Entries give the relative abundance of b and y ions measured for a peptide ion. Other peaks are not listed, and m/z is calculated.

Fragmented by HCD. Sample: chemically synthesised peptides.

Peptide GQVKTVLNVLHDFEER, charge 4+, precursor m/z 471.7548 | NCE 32
175.119=23 "y(1)"
186.087=56 "b(2)"
285.156=15 "b(3)"
304.162=46 "y(2)"
348.842=1 "y(8)^3"
413.251=11 "b(4)"
416.683=100 "y(6)^2"
433.204=10 "y(3)"
470.285=2 "b(9)^2"
473.225=70 "y(7)^2"
514.298=35 "b(5)"
522.759=32 "y(8)^2"
533.954=12 "y(13)^3"
566.977=5 "y(14)^3"
579.781=87 "y(9)^2"
580.273=89 "y(4)"
595.356=34 "b(11)^2"
613.367=52 "b(6)"
636.323=49 "y(10)^2"
685.857=13 "y(11)^2"
695.299=88 "y(5)"
726.451=5 "b(7)"
736.381=37 "y(12)^2"
800.428=5 "y(13)^2"
832.358=97 "y(6)"
840.494=3 "b(8)"
945.442=51 "y(7)"
1044.511=7 "y(8)"
1158.554=6 "y(9)"
1271.638=2 "y(10)"

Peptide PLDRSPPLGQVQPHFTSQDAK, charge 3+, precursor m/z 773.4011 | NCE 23
147.113=19 "y(1)"
218.150=64 "y(2)"
515.751=66 "y(9)^2"
531.291=63 "b(10)^2"
569.304=8 "b(5)"
579.781=15 "y(10)^2"
580.825=34 "b(11)^2"
629.315=8 "y(11)^2"
644.854=55 "b(12)^2"
649.315=12 "y(6)"
693.344=4 "y(12)^2"
721.855=5 "y(13)^2"
761.910=13 "b(14)^2"
796.384=18 "y(7)"
835.444=9 "b(15)^2"
875.450=8 "y(16)^2"
876.494=15 "b(8)"
993.513=9 "b(18)^2"
1030.495=100 "y(9)"
1051.027=91 "b(19)^2"
1061.574=18 "b(10)"
1086.545=24 "b(20)^2"
1158.554=16 "y(10)"
1160.642=23 "b(11)"
1257.622=7 "y(11)"
1288.701=26 "b(12)"

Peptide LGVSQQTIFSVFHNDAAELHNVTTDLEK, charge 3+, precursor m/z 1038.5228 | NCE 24
389.239=17 "y(3)"
720.870=17 "y(13)^2"
903.935=17 "y(16)^2"
919.473=17 "y(8)"
977.469=33 "y(17)^2"
1027.003=17 "y(18)^2"
1029.518=17 "b(19)^2"
1056.532=33 "y(9)"
1070.519=50 "y(19)^2"
1144.053=100 "y(20)^2"
1200.595=50 "y(21)^2"
1251.119=83 "y(22)^2"
1315.148=50 "y(23)^2"
1363.164=17 "b(25)^2"
1422.694=33 "y(25)^2"

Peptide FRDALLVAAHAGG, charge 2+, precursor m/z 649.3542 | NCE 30
133.061=2 "y(2)"
204.098=5 "y(3)"
304.177=4 "b(2)"
341.157=41 "y(4)"
408.242=8 "b(7)^2"
412.194=10 "y(5)"
419.204=4 "b(3)"
443.761=15 "b(8)^2"
479.279=3 "b(9)^2"
483.231=13 "y(6)"
547.809=75 "b(10)^2"
582.299=5 "y(7)"
583.327=51 "b(11)^2"
603.325=6 "b(5)"
611.838=20 "b(12)^2"
695.383=3 "y(8)"
716.409=13 "b(6)"
815.477=18 "b(7)"
886.515=23 "b(8)"
957.552=100 "b(9)"
1094.611=2 "b(10)"

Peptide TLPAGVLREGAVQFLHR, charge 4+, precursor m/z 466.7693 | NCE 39
175.119=66 "y(1)"
215.139=21 "b(2)"
312.178=30 "y(2)"
425.262=23 "y(3)"
539.319=3 "b(6)"
572.330=34 "y(4)"
606.833=3 "y(10)^2"
663.375=19 "y(11)^2"
700.389=22 "y(5)"
712.910=4 "y(12)^2"
741.420=63 "y(13)^2"
776.939=100 "y(14)^2"
799.457=7 "y(6)"
870.494=3 "y(7)"
927.516=7 "y(8)"
1056.558=7 "y(9)"

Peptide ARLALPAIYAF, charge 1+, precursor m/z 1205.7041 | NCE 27
228.146=18 "b(2)"
341.230=12 "b(3)"
412.267=17 "b(4)"
525.351=55 "b(5)"
681.361=100 "y(6)"
794.445=23 "y(7)"
806.525=29 "b(8)"
969.588=13 "b(9)"
1040.625=79 "b(10)"

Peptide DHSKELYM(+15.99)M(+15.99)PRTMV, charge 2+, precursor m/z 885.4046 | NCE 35
253.093=100 "b(2)"
340.125=27 "b(3)"
468.220=7 "b(4)"
597.263=11 "b(5)"
603.328=8 "y(5)"
710.347=8 "b(6)"
750.364=4 "y(6)"
759.362=2 "y(12)^2"
873.410=3 "b(7)"
897.399=4 "y(7)"
1060.462=6 "y(8)"
1173.547=6 "y(9)"

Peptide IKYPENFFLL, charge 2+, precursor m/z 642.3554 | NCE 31
132.102=59 "y(1)"
242.186=37 "b(2)"
245.186=100 "y(2)"
373.198=5 "b(6)^2"
392.254=3 "y(3)"
405.250=39 "b(3)"
446.732=18 "b(7)^2"
520.266=7 "b(8)^2"
576.808=6 "b(9)^2"
631.345=7 "b(5)"
745.388=24 "b(6)"
879.461=12 "y(7)"
892.456=92 "b(7)"
1039.525=97 "b(8)"
1042.524=20 "y(8)"
1152.609=21 "b(9)"
1170.619=7 "y(9)"

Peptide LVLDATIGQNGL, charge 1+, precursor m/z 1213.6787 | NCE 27
213.160=10 "b(2)"
303.166=15 "y(3)"
326.244=13 "b(3)"
431.225=13 "y(4)"
441.271=18 "b(4)"
488.246=43 "y(5)"
512.308=25 "b(5)"
601.330=78 "y(6)"
613.356=100 "b(6)"
702.378=45 "y(7)"
726.440=47 "b(7)"
773.415=15 "y(8)"
783.461=20 "b(8)"
888.442=7 "y(9)"
911.520=25 "b(9)"
1001.526=13 "y(10)"
1025.563=20 "b(10)"
1082.584=17 "b(11)"